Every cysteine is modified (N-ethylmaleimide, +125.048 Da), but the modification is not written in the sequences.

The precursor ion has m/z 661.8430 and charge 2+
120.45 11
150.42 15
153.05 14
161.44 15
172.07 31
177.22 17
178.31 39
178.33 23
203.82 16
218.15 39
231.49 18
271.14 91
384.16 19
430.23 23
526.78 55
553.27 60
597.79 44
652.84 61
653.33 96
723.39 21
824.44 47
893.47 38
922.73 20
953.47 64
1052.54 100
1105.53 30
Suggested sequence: NGVVETHRPDAK 0.99
Mods: none
Formula: C55H91N19O19
Monoisotopic mass: 1321.6739 Da
Explained intensity: 71%
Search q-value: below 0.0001
Precursor neutral mass: 1321.671 Da
Assigned peaks:
120.45 11 ?
150.42 15 ?
153.05 14 ?
161.44 15 ?
172.07 31 b2
177.22 17 ?
178.31 39 ?
178.33 23 ?
203.82 16 ?
218.15 39 y2
231.49 18 ?
271.14 91 b3
384.16 19 ?
430.23 23 y4
526.78 55 y9^2
553.27 60 b10^2
597.79 44 ?
652.84 61 prec-H2O^2
653.33 96 prec-NH3^2
723.39 21 y6
824.44 47 y7
893.47 38 ?
922.73 20 ?
953.47 64 y8
1052.54 100 y9
1105.53 30 b10

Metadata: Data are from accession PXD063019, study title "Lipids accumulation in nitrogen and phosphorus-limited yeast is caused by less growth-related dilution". Organisms in this study: Yarrowia lipolytica and Rhodotorula toruloides. Recorded for this sample: strain: IFO0880; material: cells; method: label-free data-dependent acquisition, Orbitrap Fusion Lumos. Protein cleavage by trypsin. The experiment used HCD for fragmentation.